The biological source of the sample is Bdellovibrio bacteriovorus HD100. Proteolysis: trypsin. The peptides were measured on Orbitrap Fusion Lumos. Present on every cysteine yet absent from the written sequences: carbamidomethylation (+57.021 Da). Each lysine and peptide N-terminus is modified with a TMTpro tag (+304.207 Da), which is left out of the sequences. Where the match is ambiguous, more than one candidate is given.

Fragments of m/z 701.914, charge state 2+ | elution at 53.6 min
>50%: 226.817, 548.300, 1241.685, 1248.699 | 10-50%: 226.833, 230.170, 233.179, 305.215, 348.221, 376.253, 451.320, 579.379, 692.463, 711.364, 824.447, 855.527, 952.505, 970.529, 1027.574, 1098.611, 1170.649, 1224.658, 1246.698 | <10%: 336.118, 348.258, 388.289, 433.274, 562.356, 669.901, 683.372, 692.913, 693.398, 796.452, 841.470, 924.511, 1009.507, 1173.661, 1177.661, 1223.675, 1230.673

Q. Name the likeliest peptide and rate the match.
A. AGDYLQK [near certain, 99%]

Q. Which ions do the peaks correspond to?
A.
  548.30 b3
  451.32 y1
  711.36 b4
  855.53 y4
  824.45 b5
  952.51 b6
  579.38 y2
  305.22 cleaved tag
  1027.57 y6
  376.25 b1
  692.46 y3
  796.45 a5
  348.26 a1
  924.51 a6
  562.36 y2-NH3
  692.91 precursor-H2O²⁺
  693.40 precursor-NH3²⁺
  683.37 a4
  336.12 int. GDY
  433.27 b2